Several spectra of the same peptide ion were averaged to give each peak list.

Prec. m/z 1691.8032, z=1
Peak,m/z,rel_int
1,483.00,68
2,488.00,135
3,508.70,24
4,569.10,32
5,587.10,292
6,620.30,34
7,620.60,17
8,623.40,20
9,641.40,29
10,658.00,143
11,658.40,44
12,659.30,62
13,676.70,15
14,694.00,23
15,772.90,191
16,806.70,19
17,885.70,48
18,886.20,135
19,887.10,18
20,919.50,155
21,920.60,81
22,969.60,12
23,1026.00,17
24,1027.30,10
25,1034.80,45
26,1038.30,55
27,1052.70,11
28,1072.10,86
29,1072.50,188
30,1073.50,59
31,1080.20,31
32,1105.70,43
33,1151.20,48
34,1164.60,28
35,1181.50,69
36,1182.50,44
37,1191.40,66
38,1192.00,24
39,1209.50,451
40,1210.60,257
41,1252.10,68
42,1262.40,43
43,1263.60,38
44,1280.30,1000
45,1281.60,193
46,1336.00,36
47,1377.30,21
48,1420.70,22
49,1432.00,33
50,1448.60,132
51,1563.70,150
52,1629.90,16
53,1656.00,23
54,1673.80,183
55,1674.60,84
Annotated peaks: 919.50 (y8), 488.00 (b4), 587.10 (b5), 658.00 (b6), 772.90 (b7), 886.20 (b8), 1072.50 (b9), 1209.50 (b10), 1280.30 (b11), 1448.60 (b13), 1191.40 (b10-H2O), 1262.40 (b11-H2O), 1673.80 (precursor-H2O), 887.10 (b8 13C), 920.60 (y8 13C), 1073.50 (b9 13C), 1210.60 (b10 13C), 1263.60 (b11-H2O 13C)
Top hit: C(pyrocam)VNMVADLWHAPAPK (firm)
Theoretical neutral mass: 1690.7960 Da; Share of listed intensity explained: 69%; Cleavages seen: 9 of 14; Stretches of unproven order: C1-M4, P12-A13, P14-K15

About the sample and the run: The sample was prepared from Escherichia coli. Spectra were acquired by CID fragmentation. Low-resolution MS/MS; allow 0.5 m/z on fragment masses.